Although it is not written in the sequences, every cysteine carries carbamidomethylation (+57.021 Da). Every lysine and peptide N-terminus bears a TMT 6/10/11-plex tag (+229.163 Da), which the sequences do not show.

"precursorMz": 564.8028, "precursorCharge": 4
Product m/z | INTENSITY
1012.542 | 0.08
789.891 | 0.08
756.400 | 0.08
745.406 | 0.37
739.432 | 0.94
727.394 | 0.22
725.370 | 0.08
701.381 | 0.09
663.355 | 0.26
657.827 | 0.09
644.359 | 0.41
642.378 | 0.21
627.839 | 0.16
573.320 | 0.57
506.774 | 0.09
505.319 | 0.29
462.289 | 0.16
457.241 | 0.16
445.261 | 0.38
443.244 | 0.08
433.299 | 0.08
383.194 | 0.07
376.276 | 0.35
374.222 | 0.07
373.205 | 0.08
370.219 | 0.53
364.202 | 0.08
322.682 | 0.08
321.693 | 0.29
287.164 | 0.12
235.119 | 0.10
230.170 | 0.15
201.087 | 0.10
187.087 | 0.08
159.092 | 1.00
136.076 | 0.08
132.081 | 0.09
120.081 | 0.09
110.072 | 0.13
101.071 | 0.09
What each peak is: y1 +K at 376.28, y2 +E at 505.32, y3 +H at 642.38, y3++ at 321.69, y4 +P at 739.43, y4++ at 370.22, y6 +SW at 1012.54, y6++ at 506.77, y8++ +EL at 627.84, y9++ +A at 663.36, y10++ +W at 756.40, b2 +SG at 374.22, b3 +A at 445.26, b4 +Q at 573.32, b5 +A at 644.36, b6 +T at 745.41, b6-H2O at 727.39, int AE at 201.09, int PH at 235.12, imm(Q) at 101.07, imm(H) at 110.07, imm(W) at 159.09, whole tag at 230.17
Peptide: SGAQATWAELSWPHEK
Match confidence: very high
Also possible: none in contention
Molecular formula: C97[13C]8H156N24[15N]2O29
Matched intensity: 81%
Bond coverage: 12 of 15
Protein: Hemopexin (Hpx, P20059)
Taxon: Rattus norvegicus
Observed mass: 2255.182 Da

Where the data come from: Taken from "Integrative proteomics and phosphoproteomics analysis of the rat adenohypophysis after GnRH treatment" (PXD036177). Sample organism: Rattus norvegicus. Conditions of this sample: material: adenohypophysis; multiplexed conditions: negative control and GnRH (gonadorelin) treated. Digestion: trypsin. Instrument and fragmentation method: Q Exactive HF, HCD.